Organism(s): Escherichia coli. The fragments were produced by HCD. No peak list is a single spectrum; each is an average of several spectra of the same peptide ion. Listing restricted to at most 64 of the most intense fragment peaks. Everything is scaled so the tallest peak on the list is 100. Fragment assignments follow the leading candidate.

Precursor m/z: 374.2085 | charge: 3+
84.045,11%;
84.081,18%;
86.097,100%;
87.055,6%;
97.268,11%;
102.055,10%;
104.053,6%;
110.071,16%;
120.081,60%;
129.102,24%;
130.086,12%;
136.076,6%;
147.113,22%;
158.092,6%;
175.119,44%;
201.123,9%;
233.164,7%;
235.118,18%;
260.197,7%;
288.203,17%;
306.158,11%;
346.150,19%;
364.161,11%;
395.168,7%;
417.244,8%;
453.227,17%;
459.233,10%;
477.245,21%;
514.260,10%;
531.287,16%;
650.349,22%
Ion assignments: [(175.119, "y1"), (288.203, "y2"), (417.244, "y3"), (531.287, "y4"), (235.118, "b2"), (364.161, "b3"), (477.245, "b4"), (158.092, "y1-17"), (514.260, "y4-17"), (346.150, "b3-18"), (459.233, "b4-18"), (84.045, "immonium E-18"), (86.097, "immonium L/I"), (87.055, "immonium N"), (102.055, "immonium E"), (110.071, "immonium H")]
Candidates, best first:
  HPELLNEIR, probability 0.99
Modified residues: none; Elemental formula: C49H81N15O15; Theoretical neutral mass: 1119.6037 Da; Protein: Antitoxin MqsA (mqsA, Q46864); Residues: 123-131; Residues whose order the peaks leave open: H1-P2